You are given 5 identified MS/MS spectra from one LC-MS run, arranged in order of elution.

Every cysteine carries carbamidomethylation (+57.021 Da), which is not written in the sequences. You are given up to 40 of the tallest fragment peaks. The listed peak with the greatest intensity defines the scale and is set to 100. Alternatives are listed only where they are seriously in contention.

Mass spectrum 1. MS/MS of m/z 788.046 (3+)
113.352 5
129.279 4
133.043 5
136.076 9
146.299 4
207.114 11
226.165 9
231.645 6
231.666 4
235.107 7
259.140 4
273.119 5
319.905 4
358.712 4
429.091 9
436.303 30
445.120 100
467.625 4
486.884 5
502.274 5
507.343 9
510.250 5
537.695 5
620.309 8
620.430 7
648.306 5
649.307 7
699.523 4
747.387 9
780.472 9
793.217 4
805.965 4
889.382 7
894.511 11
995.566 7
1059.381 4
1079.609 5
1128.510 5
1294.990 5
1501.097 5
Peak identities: immonium C(cam) 133.043, immonium Y 136.076, a2 207.114, y2 226.165, b2 235.107, y4 436.303, y5 507.343, y11-17^2+ 620.309, y6 620.430, b6 648.306, b7 747.387, y7 780.472, y8 894.511, y9 995.566
Shortlist:
* YAGQDIVSNASCTTNCLAPLAK[Label:13C(6)15N(2)] (confidence 0.90)
Chemical formula: C92[13C]6H160N26[15N]2O35S2 | Intensity explained: 38% | Source protein: Glyceraldehyde-3-phosphate dehydrogenase A (gapA, P0A9B4)

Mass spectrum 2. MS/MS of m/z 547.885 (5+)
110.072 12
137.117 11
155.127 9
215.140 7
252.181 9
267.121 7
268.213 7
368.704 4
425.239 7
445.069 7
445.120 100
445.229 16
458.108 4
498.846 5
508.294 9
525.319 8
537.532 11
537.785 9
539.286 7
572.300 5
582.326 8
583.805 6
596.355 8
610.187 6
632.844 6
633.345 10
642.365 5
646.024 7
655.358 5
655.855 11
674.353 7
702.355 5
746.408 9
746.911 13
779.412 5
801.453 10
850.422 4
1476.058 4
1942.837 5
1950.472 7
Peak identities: immonium H 110.072, y1-18 137.117, y1 155.127, y2 268.213, b7^2+ 425.239, y4-17 508.294, y4 525.319, b10^2+ 582.326, y5 596.355, b11^2+ 655.855
Shortlist:
* K[Label:13C(6)15N(2)]HNLPHNSLNFVFHGGSGSTAQEIK[Label:13C(6)15N(2)] (confidence 0.90)
Chemical formula: C108[13C]12H183N33[15N]4O36 | Intensity explained: 23% | Source protein: Fructose-bisphosphate aldolase class 2 (fbaA, P0AB72)

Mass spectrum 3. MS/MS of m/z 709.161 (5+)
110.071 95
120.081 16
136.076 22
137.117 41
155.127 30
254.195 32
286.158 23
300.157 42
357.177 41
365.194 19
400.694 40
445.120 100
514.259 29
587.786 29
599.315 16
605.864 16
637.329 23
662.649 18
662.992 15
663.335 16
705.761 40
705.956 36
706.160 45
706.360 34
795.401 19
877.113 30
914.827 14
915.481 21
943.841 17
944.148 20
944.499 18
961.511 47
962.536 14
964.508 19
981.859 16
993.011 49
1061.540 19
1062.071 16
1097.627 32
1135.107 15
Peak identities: immonium H 110.071, immonium F 120.081, immonium Y 136.076, y1-18 137.117, y1 155.127, y2 254.195, b5^2+ 300.157, b6^2+ 357.177, b3 365.194, b7^2+ 400.694, b9^2+ 514.259, b10^2+ 587.786, b5 599.315, y11^2+ 605.864, b11^2+ 637.329, p-17^5+ 705.761, p-17^5+ M+1 705.956, p-17^5+ M+2 706.160, p-17^5+ M+3 706.360, y25^3+ 877.113, y9-17 944.499, y9 961.511, y19^2+ 964.508, y20^2+ 993.011, y21^2+ 1061.540, y10 1097.627
Shortlist:
* HNLPHNSLNFVFHGGSGSTAQEIK[Label:13C(6)15N(2)]DSVSYGVVK[Label:13C(6)15N(2)] (confidence 0.99)
Chemical formula: C144[13C]12H237N41[15N]4O49 | Intensity explained: 73% | Source protein: Fructose-bisphosphate aldolase class 2 (fbaA, P0AB72)

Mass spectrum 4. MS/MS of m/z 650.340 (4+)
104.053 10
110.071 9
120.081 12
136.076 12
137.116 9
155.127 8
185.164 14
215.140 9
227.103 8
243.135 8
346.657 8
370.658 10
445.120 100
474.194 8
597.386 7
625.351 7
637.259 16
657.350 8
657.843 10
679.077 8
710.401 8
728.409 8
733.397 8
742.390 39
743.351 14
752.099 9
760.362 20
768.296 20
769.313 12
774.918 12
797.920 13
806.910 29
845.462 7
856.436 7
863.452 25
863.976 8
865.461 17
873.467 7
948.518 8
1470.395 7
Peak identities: immonium M 104.053, immonium H 110.071, immonium F 120.081, y1-18 137.116, y1 155.127, a2 185.164, y7-18 710.401, y7 728.409, y14^2+ 742.390, b7 760.362, y15^2+ 806.910, b8-17 856.436, y16^2+ 863.452, y8 865.461, y18^2+ 948.518
Shortlist:
* VINDNFGIIEGLM[Oxidation]TTVHATTATQK[Label:13C(6)15N(2)] (confidence 0.90)
Chemical formula: C106[13C]6H184N28[15N]2O38S | Intensity explained: 40% | Source protein: Glyceraldehyde-3-phosphate dehydrogenase A (gapA, P0A9B4)

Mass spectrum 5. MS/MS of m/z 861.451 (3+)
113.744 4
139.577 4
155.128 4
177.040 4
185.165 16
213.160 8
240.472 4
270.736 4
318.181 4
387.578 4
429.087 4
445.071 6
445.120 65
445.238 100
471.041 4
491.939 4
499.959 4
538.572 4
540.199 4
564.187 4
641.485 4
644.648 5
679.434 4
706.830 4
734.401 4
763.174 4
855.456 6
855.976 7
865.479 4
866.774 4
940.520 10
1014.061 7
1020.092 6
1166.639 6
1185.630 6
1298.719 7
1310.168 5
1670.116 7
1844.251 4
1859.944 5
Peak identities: y1 155.128, a2 185.165, b2 213.160, y14^2+ 734.401, y16^2+ 855.456, y8 865.479, y18^2+ 940.520, y19^2+ 1014.061, y11 1166.639, y22^2+ 1185.630
Shortlist:
* VINDNFGIIEGLMTTVHATTATQK[Label:13C(6)15N(2)] (confidence 0.90)
Chemical formula: C106[13C]6H184N28[15N]2O37S | Intensity explained: 20% | Source protein: Glyceraldehyde-3-phosphate dehydrogenase A (gapA, P0A9B4)

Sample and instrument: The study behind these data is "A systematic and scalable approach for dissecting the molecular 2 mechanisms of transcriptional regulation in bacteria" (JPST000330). Derived from Escherichia coli. The peptides come from proteins digested with trypsin. Recorded with HCD fragmentation (instrument: LTQ Orbitrap Elite).